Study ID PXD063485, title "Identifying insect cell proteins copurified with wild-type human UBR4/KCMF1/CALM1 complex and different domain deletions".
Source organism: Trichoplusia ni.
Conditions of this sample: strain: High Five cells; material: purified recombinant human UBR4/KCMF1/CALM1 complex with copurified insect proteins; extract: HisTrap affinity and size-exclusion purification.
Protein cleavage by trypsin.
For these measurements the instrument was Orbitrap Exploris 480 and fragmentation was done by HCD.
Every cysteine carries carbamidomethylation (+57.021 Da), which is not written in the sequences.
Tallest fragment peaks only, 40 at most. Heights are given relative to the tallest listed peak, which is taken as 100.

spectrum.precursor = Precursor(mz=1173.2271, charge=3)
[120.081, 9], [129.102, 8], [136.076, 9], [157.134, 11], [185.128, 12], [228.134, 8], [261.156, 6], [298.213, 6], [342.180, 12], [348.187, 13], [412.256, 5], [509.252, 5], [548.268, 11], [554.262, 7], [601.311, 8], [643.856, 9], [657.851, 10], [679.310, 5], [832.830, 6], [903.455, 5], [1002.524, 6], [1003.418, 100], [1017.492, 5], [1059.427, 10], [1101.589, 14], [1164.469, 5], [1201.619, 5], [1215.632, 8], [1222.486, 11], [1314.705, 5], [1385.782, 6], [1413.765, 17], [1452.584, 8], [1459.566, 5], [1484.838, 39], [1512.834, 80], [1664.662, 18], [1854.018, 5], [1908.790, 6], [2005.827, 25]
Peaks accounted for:
- 261.16: y_2 +NK
- 348.19: y_3 +S
- 548.27: y_5 +AE
- 679.31: y_6 +M
- 1059.43: y_9 +GCY
- 1222.49: y_10 +Y
- 1452.58: y_12 +TE
- 1664.66: y_14 +PD
- 832.83: y_14(2+)
- 1908.79: y_16 +PF
- 2005.83: y_17 +P
- 1003.42: y_17(2+)
- 185.13: b_2 +AL
- 298.21: b_3 +I
- 412.26: b_4 +N
- 1201.62: b_10
- 601.31: b_10(2+)
- 1314.71: b_11 +L
- 657.85: b_11(2+)
- 1413.77: b_12 +V
- 1512.83: b_13 +V
- 1854.02: b_16 +PPF
- 129.10: y_1-H2O
- 157.13: a_2
- 1484.84: a_13
- 228.13: int(IN)
- 342.18: int(PPF)
- 554.26: int(PPFPD)
- 120.08: immonium F
- 136.08: immonium Y
Possible sequences:
  ALINPQMYRNLVVPPFPDTEYGCYMAESNK (very high, 99%)
Modifications: only the fixed ones
Chemical formula: C157H237N39O47S3
Intensity explained: 88%
Bonds covered: 16 of 29
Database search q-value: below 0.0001
Stretches of unproven order: A1-L2, P5-N10, P15-F16, P17-D18, T19-E20, G22-Y24, A26-E27, N29-K30